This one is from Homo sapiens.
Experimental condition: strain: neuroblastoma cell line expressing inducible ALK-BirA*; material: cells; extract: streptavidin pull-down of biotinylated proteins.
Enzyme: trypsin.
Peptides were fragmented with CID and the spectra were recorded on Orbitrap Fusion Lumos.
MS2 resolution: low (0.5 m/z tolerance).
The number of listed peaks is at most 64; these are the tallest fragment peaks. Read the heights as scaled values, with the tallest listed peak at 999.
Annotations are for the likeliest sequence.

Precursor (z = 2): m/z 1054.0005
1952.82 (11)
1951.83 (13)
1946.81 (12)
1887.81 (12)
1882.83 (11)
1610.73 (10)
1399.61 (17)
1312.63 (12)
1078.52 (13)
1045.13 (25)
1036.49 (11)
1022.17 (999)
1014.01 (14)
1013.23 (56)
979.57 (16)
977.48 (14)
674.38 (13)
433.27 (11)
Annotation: y5 at 674.38 | y8 at 977.48 | y9 at 1078.52 | y11 at 1312.63 | y12 at 1399.61 | b1 at 433.27 | precursor-H2O++ at 1045.13
Proposed peptide: [+304.2071]-QM[+15.9949]QSSFTSSEQELER (90%)
Intensity explained: 8%
Bond coverage: 6 of 14
Source protein: Kinectin (KTN1, Q86UP2)
Order not fixed by the main ion series: M2-Q3, S5-F6, S8-E10, Q11-R15